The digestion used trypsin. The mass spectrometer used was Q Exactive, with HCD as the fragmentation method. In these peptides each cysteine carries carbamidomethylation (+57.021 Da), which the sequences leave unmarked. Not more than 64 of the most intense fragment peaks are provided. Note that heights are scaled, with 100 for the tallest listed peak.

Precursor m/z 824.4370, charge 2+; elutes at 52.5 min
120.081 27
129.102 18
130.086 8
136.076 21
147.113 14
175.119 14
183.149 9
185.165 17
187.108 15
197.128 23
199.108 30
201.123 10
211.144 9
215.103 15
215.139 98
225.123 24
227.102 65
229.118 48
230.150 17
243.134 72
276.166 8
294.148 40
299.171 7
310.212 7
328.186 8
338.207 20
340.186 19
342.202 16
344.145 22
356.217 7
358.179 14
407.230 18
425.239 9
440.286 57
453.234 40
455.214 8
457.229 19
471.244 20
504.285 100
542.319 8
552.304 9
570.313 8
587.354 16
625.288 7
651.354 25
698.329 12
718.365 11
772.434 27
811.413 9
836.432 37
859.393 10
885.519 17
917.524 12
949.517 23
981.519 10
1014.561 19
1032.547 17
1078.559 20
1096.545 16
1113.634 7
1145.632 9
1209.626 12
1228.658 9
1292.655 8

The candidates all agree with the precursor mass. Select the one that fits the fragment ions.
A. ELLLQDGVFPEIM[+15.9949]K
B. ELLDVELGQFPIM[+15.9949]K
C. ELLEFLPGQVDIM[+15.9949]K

Candidate B, ELLDVELGQFPIM[+15.9949]K. Match counts for b and y ions: 6 for A, 13 for B and 6 for C.

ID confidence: high
Peak annotations: 120.081 imm(F), 129.102 y1-18, 130.086 y1-17, 147.113 y1, 183.149 int. PI-28, 187.108 int. DV-28, 201.123 int. LD-28, 211.144 int. PI, 215.103 int. DV, 215.139 a2, 225.123 b2-18, 229.118 int. LD, 230.150 y2-64, 243.134 b2, 294.148 y2, 299.171 int. LGQ, 328.186 int. LDV, 338.207 b3-18, 342.202 int. LLD, 344.145 int. DVE, 356.217 b3, 358.179 int. PIM[+15.9949], 407.230 y3, 440.286 y4-64, 453.234 b4-18, 457.229 int. LDVE, 471.244 b4, 504.285 y4, 542.319 a5, 552.304 b5-18, 570.313 b5, 587.354 y5-64, 651.354 y5, 772.434 y7-64, 836.432 y7, 885.519 y8-64, 949.517 y8, 1014.561 y9-64, 1078.559 y9, 1113.634 y10-64, 1228.658 y11-64, 1292.655 y11